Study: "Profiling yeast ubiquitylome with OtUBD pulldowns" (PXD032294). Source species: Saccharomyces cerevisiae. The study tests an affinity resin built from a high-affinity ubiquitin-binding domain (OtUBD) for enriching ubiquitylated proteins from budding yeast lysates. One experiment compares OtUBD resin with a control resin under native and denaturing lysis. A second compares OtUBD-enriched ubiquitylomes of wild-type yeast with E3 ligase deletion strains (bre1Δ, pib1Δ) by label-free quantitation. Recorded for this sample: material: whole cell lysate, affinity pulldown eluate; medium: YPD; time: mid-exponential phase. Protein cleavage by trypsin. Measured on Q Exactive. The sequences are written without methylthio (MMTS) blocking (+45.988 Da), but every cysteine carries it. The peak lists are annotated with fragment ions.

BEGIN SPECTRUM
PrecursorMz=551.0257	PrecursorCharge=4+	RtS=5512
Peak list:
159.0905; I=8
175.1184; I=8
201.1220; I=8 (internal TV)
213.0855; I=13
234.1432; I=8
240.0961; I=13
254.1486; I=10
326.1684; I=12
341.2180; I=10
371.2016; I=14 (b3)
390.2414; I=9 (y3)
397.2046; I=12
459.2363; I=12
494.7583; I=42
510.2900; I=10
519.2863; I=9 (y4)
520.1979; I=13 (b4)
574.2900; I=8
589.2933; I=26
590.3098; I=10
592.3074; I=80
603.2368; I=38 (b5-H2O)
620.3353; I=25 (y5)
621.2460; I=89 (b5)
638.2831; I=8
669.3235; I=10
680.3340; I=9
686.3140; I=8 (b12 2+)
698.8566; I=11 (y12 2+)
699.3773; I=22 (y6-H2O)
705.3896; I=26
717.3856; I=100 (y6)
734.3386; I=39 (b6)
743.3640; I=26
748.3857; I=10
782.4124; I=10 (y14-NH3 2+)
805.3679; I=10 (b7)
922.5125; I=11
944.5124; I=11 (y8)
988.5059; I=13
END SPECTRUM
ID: RVDCTLATVDHNIPTESRK - secure
Formula: C90H153N29O31S2; Error: +0.4 ppm; Bonds covered: 11 of 18; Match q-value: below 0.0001; Protein: 3-isopropylmalate dehydratase (LEU1, P07264); Location: 60-78; Protein's organism: Saccharomyces cerevisiae; Observed mass: 2200.074 Da; Order not shown by the fragments: R1-D3, T8-H11, S17-K19